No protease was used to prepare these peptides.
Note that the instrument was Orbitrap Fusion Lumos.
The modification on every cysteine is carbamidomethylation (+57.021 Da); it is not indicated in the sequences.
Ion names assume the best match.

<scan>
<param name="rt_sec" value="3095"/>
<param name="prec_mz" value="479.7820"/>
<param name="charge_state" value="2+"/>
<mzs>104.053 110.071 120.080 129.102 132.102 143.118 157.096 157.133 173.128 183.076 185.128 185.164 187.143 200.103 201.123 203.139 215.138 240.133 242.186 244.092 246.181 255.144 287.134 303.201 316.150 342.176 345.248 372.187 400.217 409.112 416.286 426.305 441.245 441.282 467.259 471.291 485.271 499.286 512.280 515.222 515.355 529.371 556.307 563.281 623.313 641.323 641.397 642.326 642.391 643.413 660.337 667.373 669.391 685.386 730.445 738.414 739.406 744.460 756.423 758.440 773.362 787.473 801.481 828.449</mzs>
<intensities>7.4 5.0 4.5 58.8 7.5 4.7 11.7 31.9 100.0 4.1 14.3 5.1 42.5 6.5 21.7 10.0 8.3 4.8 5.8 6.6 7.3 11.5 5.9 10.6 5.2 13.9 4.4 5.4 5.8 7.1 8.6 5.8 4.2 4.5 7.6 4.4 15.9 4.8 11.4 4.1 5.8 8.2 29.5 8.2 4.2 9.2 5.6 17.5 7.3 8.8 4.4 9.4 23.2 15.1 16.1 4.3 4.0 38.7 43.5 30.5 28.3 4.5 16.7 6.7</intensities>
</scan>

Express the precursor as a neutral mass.
957.549 Da, from (m/z − 1.00728) × 2.

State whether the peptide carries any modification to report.
None.

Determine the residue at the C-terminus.
Alanine, A.

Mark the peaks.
[(203.14, "y(2)+"), (515.36, "y(5)+"), (643.41, "y(6)+"), (758.44, "y(7)+"), (201.12, "b(2)+"), (316.15, "b(3)+"), (685.39, "b(6)+"), (756.42, "b(7)+"), (667.37, "b(6)-H2O+"), (738.41, "b(7)-H2O+"), (173.13, "a(2)+"), (372.19, "internal DQK"), (426.31, "internal KLAL"), (441.28, "internal QKLA"), (485.27, "internal LDQK")]

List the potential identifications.
SLDQKLALA (0.99)
Apparently also in the isolation window: ALMEAVSHV (2+, m/z 478.75): b(2)+ 185.13, y(2)+ 255.14, y(3)+ 342.18, y(4)+ 441.25, y(5)+ 512.28, y(6)+ 641.32